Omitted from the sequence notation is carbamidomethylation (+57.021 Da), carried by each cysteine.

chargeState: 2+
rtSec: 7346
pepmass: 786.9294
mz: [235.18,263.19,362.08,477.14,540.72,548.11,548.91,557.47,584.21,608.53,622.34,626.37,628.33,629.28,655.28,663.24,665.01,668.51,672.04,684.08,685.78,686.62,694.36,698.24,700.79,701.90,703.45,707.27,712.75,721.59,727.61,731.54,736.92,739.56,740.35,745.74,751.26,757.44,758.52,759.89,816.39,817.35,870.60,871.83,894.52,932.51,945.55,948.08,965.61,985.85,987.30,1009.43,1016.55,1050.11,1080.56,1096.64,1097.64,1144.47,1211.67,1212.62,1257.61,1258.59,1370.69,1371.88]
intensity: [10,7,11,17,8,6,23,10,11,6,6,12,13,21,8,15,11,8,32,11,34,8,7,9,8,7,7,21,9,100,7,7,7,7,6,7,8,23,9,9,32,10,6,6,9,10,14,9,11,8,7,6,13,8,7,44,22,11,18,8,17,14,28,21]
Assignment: DFVDPEIEAKLLAL
Certainty: 99%
Mods: none | Molecular formula: C73H117N15O23 | Calculated mass: 1571.8447 Da | Precursor error: -0.3 ppm | Share of listed intensity explained: 62% | Bonds covered: 11 of 13 | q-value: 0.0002 | Precursor neutral mass: 1571.844 Da
Peak annotations: 557.47: y5; 628.33: y6; 757.44: y7; 870.60: y8; 1096.64: y10; 548.91: y10^2+; 1211.67: y11; 263.19: b2; 362.08: b3; 477.14: b4; 703.45: b6; 816.39: b7; 945.55: b8; 1016.55: b9; 1144.47: b10; 1257.61: b11; 629.28: b11^2+; 1370.69: b12; 685.78: b12^2+; 721.59: b13^2+; 739.56: y7-H2O; 235.18: a2; 758.52: y7 13C; 817.35: b7 13C; 1097.64: y10 13C; 1212.62: y11 13C; 1258.59: b11 13C; 1371.88: b12 13C

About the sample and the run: Organism of origin: Schizosaccharomyces pombe OY26. Experimental condition: strain: oy26; material: whole cell lysate; extract: in-gel digest with AspN. Peptides were produced with Asp-N as the protease. The mass spectrometer used was LTQ Orbitrap Elite, with CID as the fragmentation method. MS2 resolution: low (0.5 m/z tolerance).